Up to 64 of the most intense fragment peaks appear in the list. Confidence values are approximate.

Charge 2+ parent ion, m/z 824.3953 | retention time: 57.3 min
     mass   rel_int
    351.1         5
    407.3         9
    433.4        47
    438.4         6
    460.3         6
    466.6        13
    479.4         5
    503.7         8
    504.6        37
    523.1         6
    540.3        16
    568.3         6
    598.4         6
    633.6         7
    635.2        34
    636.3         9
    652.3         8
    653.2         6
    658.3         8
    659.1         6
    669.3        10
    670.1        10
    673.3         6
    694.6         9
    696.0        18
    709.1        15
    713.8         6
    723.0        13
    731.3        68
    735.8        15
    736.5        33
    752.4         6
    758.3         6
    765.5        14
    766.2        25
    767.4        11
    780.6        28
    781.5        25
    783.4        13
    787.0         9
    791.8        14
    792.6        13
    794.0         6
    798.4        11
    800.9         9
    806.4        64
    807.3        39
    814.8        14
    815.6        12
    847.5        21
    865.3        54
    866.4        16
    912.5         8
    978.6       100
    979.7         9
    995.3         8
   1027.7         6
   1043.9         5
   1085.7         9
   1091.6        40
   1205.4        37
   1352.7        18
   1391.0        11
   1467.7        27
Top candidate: GEAGQNLLETMAHDR[+6.0201] [high]
PTMs: a heavy SILAC label on R15
Molecular formula: C60[13C]6H108N22O25S
Precursor error: -1.1 ppm
Cleavages seen: 11 of 14
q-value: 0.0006
Source protein: E3 SUMO-protein ligase RanBP2 (Ranbp2, Q9ERU9)
Protein's organism: Mus musculus
Measured neutral mass: 1646.776 Da
Order taken from the database: G1-E2, G4-Q5, A12-H13
Annotation: y3 or y7^2+ = 433.4; y4 = 504.6; b6-17 = 540.3; y5 = 635.2; y5 M+1 = 636.3; b7-18 = 652.3; y12^2+ = 696.0; y13^2+ = 731.3; y6 = 736.5; b8-18 = 765.5; b8 = 783.4; y14-18^2+ = 787.0; y7-18 = 847.5; y7 = 865.3; y7 M+1 = 866.4; b9 = 912.5; y8 = 978.6; y8 M+1 = 979.7; y9 = 1091.6; y10 = 1205.4; b13 = 1352.7; b14 = 1467.7

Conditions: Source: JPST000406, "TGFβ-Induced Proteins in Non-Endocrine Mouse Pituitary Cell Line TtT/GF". The sample was taken from Mus musculus. Conditions of this sample: strain: TtT/GF; material: cultured cells; silac mix: vehicle (light) and TGFβ (heavy); fraction: fraction 4. Enzyme: trypsin. Analysis was carried out on LTQ Orbitrap. MS2 resolution: low (0.5 m/z tolerance).